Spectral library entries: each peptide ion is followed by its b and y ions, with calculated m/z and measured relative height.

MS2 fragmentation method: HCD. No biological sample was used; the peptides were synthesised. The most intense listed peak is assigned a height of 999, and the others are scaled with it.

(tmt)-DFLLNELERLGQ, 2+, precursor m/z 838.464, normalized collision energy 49
147.0764,100 "y1"
204.0979,120 "y2"
317.1819,30 "y3"
345.1971,999 "b1"
473.2831,80 "y4"
492.2656,430 "b2"
602.3256,10 "y5"
605.3496,350 "b3"
715.4097,30 "y6"
718.4337,150 "b4"
832.4766,100 "b5"
958.4952,10 "y8"
961.5192,60 "b6"
1071.5793,10 "y9"

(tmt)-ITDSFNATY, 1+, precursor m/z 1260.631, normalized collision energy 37
283.1288,10 "y2"
343.2543,380 "b1"
444.3019,150 "b2"
559.3289,999 "b3"
646.3609,380 "b4"
793.4293,140 "b5"
907.4723,290 "b6"
978.5094,70 "b7"
1079.5570,10 "b8"

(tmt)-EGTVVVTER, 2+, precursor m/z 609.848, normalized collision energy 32
175.1190,999 "y1"
304.1616,60 "y2"
359.2128,310 "b1"
405.2092,60 "y3"
416.2343,80 "b2"
504.2776,60 "y4"
517.2819,190 "b3"
603.3461,90 "y5"
616.3503,539 "b4"
702.4145,60 "y6"
715.4188,559 "b5"
803.4622,40 "y7"
814.4872,300 "b6"
860.4836,250 "y8"
915.5349,100 "b7"
1044.5775,200 "b8"

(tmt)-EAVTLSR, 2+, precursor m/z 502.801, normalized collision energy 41
175.1190,989 "y1"
262.1510,90 "y2"
359.2128,380 "b1"
375.2350,100 "y3"
430.2499,559 "b2"
476.2827,130 "y4"
529.3184,709 "b3"
575.3511,120 "y5"
630.3660,999 "b4"
646.3882,400 "y6"
743.4501,180 "b5"

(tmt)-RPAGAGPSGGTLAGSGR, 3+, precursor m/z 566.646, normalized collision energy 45
175.1190,500 "y1"
193.6393,70 "b1++"
232.1404,110 "y2"
277.6842,30 "b3++"
306.1950,120 "b4++"
319.1725,80 "y3"
341.7135,110 "b5++"
370.2242,330 "b6++"
376.1939,500 "y4"
386.2713,290 "b1"
418.7506,230 "b7++"
447.2310,999 "y5"
462.2667,220 "b8++"
480.2489,30 "y11++"
483.3241,20 "b2"
490.7774,290 "b9++"
519.2881,500 "b10++"
554.3612,30 "b3"
560.3151,450 "y6"
569.8120,460 "b11++"
611.3827,150 "b4"
626.3540,140 "b12++"
661.3628,180 "y7"
661.8726,50 "b13++"
682.4198,160 "b5"
690.3833,40 "b14++"
718.3842,240 "y8"
739.4412,440 "b6"
762.4100,50 "b16++"
775.4057,639 "y9"
862.4377,849 "y10"
959.4905,190 "y11"
980.5475,60 "b9"
1016.5120,130 "y12"
1037.5690,110 "b10"
1087.5491,40 "y13"
1138.6166,110 "b11"
1144.5706,60 "y14"
1215.6077,50 "y15"
1312.6604,140 "y16"